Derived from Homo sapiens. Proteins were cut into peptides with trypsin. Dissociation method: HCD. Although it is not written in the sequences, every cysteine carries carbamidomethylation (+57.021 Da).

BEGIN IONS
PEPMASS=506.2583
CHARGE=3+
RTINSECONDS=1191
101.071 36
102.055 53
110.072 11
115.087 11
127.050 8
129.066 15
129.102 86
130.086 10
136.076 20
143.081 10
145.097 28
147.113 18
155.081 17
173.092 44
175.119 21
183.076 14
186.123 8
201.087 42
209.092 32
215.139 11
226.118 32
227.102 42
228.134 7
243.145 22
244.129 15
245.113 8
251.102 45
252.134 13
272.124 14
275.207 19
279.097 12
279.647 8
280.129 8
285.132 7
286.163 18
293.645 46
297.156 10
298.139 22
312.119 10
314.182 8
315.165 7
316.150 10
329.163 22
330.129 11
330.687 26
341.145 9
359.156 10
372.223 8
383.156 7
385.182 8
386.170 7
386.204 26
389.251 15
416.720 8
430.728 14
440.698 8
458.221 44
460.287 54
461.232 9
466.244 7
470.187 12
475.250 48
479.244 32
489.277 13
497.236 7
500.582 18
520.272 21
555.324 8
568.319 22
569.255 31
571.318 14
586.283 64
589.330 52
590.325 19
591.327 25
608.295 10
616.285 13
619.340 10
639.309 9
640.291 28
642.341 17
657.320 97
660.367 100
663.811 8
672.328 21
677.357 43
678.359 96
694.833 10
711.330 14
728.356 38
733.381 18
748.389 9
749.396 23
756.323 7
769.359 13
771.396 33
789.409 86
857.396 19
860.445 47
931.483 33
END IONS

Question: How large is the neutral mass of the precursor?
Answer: The neutral mass is 1515.753 Da, from (m/z − 1.00728) × 3.

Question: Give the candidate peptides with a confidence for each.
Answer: KDDVQAAEAEANKK
ID confidence: 99%
Could also be: nothing close

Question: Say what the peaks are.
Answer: [(147.113, "y1"), (275.207, "y2"), (389.251, "y3"), (460.287, "y4"), (589.330, "y5"), (660.367, "y6"), (330.687, "y6(2+)"), (789.409, "y7"), (860.445, "y8"), (430.728, "y8(2+)"), (931.483, "y9"), (466.244, "y9(2+)"), (694.833, "y13(2+)"), (244.129, "b2"), (359.156, "b3"), (458.221, "b4"), (586.283, "b5"), (293.645, "b5(2+)"), (657.320, "b6"), (329.163, "b6(2+)"), (728.356, "b7"), (857.396, "b8"), (129.102, "y1-18"), (130.086, "y1-17"), (372.223, "y3-17"), (571.318, "y5-18"), (286.163, "y5-18(2+)"), (771.396, "y7-18"), (386.204, "y7-18(2+)"), (226.118, "b2-18"), (227.102, "b2-17"), (341.145, "b3-18"), (569.255, "b5-17"), (285.132, "b5-17(2+)"), (639.309, "b6-18"), (640.291, "b6-17"), (711.330, "b7-17"), (500.582, "precursor-17(3+)"), (115.087, "int(AA-28)"), (143.081, "int(AA)"), (173.092, "int(AE-28)"), (183.076, "int(AE-18)"), (201.087, "int(AE)"), (228.134, "int(VQ)"), (243.145, "int(NK)"), (272.124, "int(AAE)"), (314.182, "int(ANK)"), (330.129, "int(DDV)"), (101.071, "imm. Q"), (102.055, "imm. E")]

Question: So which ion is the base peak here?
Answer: It is y6 at m/z 660.367: the last 6 residues (AEANKK), charge 1+.

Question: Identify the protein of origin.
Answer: Neuromodulin (GAP43, P17677), residues 56 to 69.